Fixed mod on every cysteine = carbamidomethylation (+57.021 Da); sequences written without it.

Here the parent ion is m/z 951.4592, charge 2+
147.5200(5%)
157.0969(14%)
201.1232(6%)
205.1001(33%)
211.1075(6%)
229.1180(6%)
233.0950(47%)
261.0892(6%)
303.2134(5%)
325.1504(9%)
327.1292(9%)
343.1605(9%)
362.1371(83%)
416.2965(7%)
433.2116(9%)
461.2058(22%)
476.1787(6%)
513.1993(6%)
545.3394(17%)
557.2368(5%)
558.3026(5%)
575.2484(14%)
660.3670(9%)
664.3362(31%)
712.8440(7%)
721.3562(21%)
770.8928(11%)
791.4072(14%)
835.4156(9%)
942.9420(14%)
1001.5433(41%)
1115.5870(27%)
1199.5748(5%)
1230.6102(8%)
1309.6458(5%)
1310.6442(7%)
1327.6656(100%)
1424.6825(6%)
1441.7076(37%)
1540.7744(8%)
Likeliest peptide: TMEVNPDNPIMDELRK
Certainty: 0.99
Mods: none
Share of listed intensity explained: 94%
Bond coverage: 12 of 15
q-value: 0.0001
Source protein: Histidine kinase/HSP90-like ATPase domain-containing protein (AXG93_4689s1050, A0A176WK91)
Position in protein: 608-623
Organism: Marchantia polymorpha
Order not fixed by the main ion series: T1-M2, P9-I10, R15-K16
Annotation:
147.5200(5%) "n/a"
157.0969(14%) "n/a"
201.1232(6%) "internal EV-28"
205.1001(33%) "a2"
211.1075(6%) "internal EV-18"
229.1180(6%) "internal EV"
233.0950(47%) "b2"
261.0892(6%) "internal ME"
303.2134(5%) "y2"
325.1504(9%) "internal EVN-18"
327.1292(9%) "internal NPD"
343.1605(9%) "internal EVN"
362.1371(83%) "b3"
416.2965(7%) "y3"
433.2116(9%) "a4"
461.2058(22%) "b4"
476.1787(6%) "n/a"
513.1993(6%) "n/a"
545.3394(17%) "y4"
557.2368(5%) "b5-18"
558.3026(5%) "n/a"
575.2484(14%) "b5"
660.3670(9%) "y5"
664.3362(31%) "y11^2+"
712.8440(7%) "y12-17^2+"
721.3562(21%) "y12^2+"
770.8928(11%) "y13^2+"
791.4072(14%) "y6"
835.4156(9%) "y14^2+"
942.9420(14%) "prec-17^2+"
1001.5433(41%) "y8"
1115.5870(27%) "y9"
1199.5748(5%) "n/a"
1230.6102(8%) "y10"
1309.6458(5%) "y11-18"
1310.6442(7%) "y11-17"
1327.6656(100%) "y11"
1424.6825(6%) "y12-17"
1441.7076(37%) "y12"
1540.7744(8%) "y13"

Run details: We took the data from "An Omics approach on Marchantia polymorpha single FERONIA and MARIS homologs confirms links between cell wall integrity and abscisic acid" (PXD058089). organism=Marchantia polymorpha. Sample conditions: run type: fraction series; material: thallus with rhizoids; pooled conditions: Tak-1, Tak-2, Mpfer-1, Mpmri-1; extract: strong cation exchange fractionation; fraction: SCX fraction 7. Proteolytic enzyme: trypsin. The fragmentation method was HCD, and the measurements were made on Q Exactive Plus.